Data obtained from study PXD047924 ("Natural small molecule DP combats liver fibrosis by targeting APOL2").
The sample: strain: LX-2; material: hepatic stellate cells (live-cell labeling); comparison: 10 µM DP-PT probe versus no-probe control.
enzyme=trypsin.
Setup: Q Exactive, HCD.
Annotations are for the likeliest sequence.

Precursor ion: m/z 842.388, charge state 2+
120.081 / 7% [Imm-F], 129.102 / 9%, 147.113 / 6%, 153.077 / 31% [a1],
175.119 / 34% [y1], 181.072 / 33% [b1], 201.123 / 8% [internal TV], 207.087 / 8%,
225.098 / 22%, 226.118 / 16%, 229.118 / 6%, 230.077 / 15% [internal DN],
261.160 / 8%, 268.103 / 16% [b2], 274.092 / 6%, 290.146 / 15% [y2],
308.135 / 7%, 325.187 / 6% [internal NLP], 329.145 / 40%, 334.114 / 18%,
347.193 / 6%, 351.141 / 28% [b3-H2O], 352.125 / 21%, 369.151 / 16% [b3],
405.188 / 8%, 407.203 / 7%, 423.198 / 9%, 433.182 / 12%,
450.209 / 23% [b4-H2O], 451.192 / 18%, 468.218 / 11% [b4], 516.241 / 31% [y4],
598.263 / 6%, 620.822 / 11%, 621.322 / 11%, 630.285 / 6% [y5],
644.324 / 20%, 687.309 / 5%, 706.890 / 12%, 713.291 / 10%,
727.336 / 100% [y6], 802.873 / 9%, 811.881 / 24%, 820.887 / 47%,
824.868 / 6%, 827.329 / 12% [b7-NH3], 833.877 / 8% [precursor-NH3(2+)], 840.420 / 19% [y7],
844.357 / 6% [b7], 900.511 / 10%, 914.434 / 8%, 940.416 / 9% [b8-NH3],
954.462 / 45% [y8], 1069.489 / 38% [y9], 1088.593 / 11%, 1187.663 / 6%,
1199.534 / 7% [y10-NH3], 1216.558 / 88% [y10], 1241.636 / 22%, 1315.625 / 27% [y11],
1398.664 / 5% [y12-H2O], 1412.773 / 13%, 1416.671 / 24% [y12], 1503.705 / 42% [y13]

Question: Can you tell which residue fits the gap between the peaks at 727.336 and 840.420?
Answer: Gap 113.084: leucine or isoleucine (L/I), residue mass 113.084.

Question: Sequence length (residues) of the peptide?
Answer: Peptide length = 14 residues.

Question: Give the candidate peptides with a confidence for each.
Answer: {"(+43.01)-HSTVFDNLPNPEDR": "probable, 90%"}

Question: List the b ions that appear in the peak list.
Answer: b1, b2, b3, b4 and b7.